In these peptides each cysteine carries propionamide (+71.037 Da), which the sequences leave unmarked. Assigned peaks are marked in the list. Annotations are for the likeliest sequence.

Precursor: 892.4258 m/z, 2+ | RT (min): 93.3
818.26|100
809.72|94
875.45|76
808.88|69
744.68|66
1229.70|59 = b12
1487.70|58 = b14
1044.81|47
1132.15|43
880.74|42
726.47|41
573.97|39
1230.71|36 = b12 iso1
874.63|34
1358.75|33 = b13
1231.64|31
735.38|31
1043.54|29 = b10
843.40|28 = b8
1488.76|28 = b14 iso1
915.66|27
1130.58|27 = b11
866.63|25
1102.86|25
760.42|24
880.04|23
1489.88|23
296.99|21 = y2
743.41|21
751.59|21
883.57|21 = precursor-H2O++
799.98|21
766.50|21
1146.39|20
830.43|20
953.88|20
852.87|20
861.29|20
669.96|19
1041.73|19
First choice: KLDLDNSGSLSVEEFM [strong, 85%]
Formula: C76H122N18O29S | Theoretical neutral mass: 1782.8346 Da | Precursor mass error: +1.4 ppm | From protein: Calcineurin subunit B type 1 (PPP3R1, P63098) | Protein positions: 29-44 | Measured neutral mass: 1782.837 Da | Cleavage: one end was not made by the enzyme | Order not shown by the fragments: K1-G8, S9-L10, F15-M16

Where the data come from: The sample is from Homo sapiens. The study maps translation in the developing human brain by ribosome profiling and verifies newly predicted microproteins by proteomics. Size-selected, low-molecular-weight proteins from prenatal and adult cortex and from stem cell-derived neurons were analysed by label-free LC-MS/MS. Experimental condition: material: neurons. The digest was prepared with trypsin. For these measurements the instrument was LTQ Orbitrap Velos and fragmentation was done by CID. Fragment masses are of low resolution, good to about 0.5 m/z.